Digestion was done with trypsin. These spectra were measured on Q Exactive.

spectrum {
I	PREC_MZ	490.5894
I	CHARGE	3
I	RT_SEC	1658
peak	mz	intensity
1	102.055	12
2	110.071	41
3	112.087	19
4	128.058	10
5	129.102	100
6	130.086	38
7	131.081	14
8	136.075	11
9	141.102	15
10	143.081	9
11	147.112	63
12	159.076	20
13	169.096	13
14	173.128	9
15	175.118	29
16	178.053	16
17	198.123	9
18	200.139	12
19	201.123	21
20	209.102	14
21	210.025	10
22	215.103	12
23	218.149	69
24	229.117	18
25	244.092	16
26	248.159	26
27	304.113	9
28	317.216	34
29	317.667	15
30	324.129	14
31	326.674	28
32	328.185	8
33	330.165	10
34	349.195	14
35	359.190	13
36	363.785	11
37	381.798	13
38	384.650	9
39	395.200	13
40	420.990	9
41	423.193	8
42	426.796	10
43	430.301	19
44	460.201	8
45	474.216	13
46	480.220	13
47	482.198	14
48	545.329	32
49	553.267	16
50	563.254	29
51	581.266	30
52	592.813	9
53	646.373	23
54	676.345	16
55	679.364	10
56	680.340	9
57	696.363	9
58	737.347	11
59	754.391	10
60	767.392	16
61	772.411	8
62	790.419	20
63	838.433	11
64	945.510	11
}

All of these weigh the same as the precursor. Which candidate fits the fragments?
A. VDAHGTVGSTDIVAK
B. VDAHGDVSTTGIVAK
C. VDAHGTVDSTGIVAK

Which one? A, VDAHGTVGSTDIVAK.

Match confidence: 0.99
Fragment annotation:
immonium H 110.071
y(1)-H2O 129.102
y(1)-NH3 130.086
GT-CO internal 131.081
y(1) 147.112
GT internal 159.076
y(2)-H2O 200.139
y(2)-NH3 201.123
AH internal 209.102
b(2) 215.103
y(2) 218.149
DI internal 229.117
STD internal 304.113
y(3) 317.216
DAH internal 324.129
DIV internal 328.185
TDI internal 330.165
a(4) 395.200
b(4) 423.193
y(4) 430.301
b(5) 480.220
y(5) 545.329
a(6) 553.267
b(6)-H2O 563.254
b(6) 581.266
y(12)++ 592.813
y(6) 646.373
b(7) 680.340
b(8) 737.347
y(8)-H2O 772.411
y(8) 790.419